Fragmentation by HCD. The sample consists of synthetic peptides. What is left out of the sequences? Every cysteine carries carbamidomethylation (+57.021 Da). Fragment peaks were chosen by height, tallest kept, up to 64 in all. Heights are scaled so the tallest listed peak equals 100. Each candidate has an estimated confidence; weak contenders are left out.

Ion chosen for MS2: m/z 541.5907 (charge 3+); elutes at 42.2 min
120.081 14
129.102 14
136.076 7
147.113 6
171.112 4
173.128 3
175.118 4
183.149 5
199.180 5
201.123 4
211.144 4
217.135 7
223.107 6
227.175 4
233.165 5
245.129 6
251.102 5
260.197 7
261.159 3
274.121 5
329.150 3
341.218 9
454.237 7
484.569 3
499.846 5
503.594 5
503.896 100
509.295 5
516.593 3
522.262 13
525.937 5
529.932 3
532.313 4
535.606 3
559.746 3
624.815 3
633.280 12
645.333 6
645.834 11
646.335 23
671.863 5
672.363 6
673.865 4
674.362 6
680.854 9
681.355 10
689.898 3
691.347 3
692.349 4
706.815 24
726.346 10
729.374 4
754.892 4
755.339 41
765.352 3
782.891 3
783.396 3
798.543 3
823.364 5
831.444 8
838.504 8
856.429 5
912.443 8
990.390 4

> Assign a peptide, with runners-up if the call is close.
IPFFKFCYQCGR
Match probability: 99%

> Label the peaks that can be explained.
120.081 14 immonium F
129.102 14 ?
136.076 7 immonium Y
147.113 6 ?
171.112 4 ?
173.128 3 ?
175.118 4 y1
183.149 5 a2
199.180 5 ?
201.123 4 ?
211.144 4 b2
217.135 7 ?
223.107 6 ?
227.175 4 ?
233.165 5 ?
245.129 6 ?
251.102 5 ?
260.197 7 ?
261.159 3 ?
274.121 5 ?
329.150 3 ?
341.218 9 ?
454.237 7 ?
484.569 3 ?
499.846 5 ?
503.594 5 ?
503.896 100 y11^3
509.295 5 ?
516.593 3 ?
522.262 13 ?
525.937 5 ?
529.932 3 ?
532.313 4 ?
535.606 3 ?
559.746 3 y8^2
624.815 3 ?
633.280 12 y9^2
645.333 6 ?
645.834 11 ?
646.335 23 ?
671.863 5 ?
672.363 6 ?
673.865 4 ?
674.362 6 ?
680.854 9 ?
681.355 10 ?
689.898 3 ?
691.347 3 ?
692.349 4 ?
706.815 24 y10^2
726.346 10 ?
729.374 4 ?
754.892 4 ?
755.339 41 y11^2
765.352 3 ?
782.891 3 ?
783.396 3 ?
798.543 3 ?
823.364 5 ?
831.444 8 ?
838.504 8 ?
856.429 5 ?
912.443 8 ?
990.390 4 y7